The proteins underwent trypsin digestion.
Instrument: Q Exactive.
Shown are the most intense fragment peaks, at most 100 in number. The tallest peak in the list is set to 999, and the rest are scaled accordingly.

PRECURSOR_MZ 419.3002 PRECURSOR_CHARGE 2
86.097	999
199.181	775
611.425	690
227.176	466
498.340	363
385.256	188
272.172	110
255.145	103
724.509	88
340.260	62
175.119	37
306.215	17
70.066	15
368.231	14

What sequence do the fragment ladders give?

From precursor m/z 419.3002 and charge 2+, the neutral mass comes to 836.586 Da.

The y series is read from the C-terminus and starts from water plus a proton (19.018):
y1 175.119: +156.101 = R
y2 272.172: +97.053 = P
y3 385.256: +113.084 = L/I
y4 498.340: +113.084 = L/I
y5 611.425: +113.085 = L/I
y6 724.509: +113.084 = L/I
What remains between the final y ion and the whole peptide (MH+)? 113.08 = L/I

Here is the b series, read from the N-terminus and starting from a proton (1.007):
b2 227.176: +226.169 = tentatively L/I + L/I
b3 340.260: +113.084 = L/I

Answer: the peptide is LLLLIPR, with calculated mass 836.585 Da. The mass differences alone cannot distinguish L from I.

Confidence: near certain
Annotation:
P immonium: 70.066
L/I immonium: 86.097
y1: 175.119
a2: 199.181
b2: 227.176
y2-NH3: 255.145
y2: 272.172
y5 2+: 306.215
b3: 340.260
y3-NH3: 368.231
y3: 385.256
y4: 498.340
y5: 611.425
y6: 724.509